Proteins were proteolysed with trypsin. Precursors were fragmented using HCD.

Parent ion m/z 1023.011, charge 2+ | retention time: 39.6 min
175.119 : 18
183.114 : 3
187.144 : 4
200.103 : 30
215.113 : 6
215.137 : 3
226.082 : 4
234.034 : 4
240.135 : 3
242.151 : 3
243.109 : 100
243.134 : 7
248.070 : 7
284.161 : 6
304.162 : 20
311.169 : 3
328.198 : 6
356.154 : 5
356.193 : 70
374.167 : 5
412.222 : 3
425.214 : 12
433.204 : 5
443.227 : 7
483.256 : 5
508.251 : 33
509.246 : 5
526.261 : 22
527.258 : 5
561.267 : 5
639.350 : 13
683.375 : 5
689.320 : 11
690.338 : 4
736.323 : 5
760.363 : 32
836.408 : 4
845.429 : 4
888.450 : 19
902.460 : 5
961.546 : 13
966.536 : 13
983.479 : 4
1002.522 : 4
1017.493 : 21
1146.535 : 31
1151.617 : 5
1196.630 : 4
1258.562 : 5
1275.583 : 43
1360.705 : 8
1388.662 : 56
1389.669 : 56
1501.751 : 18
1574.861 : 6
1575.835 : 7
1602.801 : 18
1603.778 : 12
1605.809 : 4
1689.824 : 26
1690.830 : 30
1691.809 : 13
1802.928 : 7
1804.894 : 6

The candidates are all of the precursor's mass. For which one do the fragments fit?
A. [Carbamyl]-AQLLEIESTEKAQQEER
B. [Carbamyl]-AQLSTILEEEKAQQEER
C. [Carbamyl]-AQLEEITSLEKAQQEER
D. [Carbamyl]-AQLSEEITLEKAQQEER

B, sequence [Carbamyl]-AQLSTILEEEKAQQEER. Looking at matched b and y ions, we get 14 for A, 20 for B, 14 for C and 16 for D.

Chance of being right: 99%
What each peak is: b2 = 243.109 | b3 = 356.193 | y11 isotope = 1389.669 | y11 = 1388.662 | y10 = 1275.583 | y6 = 760.363 | y9 = 1146.535 | y14 isotope = 1690.830 | internal-AQ = 200.103 | y14 = 1689.824 | b5-H2O = 526.261 | y8 = 1017.493 | y2 = 304.162 | y7 = 888.450 | y12 = 1501.751 | y13 = 1602.801 | y1 = 175.119 | b6-H2O = 639.350 | b4-H2O = 425.214 | y5 = 689.320 | b4 = 443.227 | internal-LE = 243.134 | y15 = 1802.928 | a3 = 328.198 | a2 = 215.113 | y3 = 433.204 | y8(2+) = 509.246 | y4 = 561.267 | y10-NH3 = 1258.562 | y14(2+) = 845.429 | b2-NH3 = 226.082 | y14-H2O(2+) = 836.408 | internal-QL = 242.151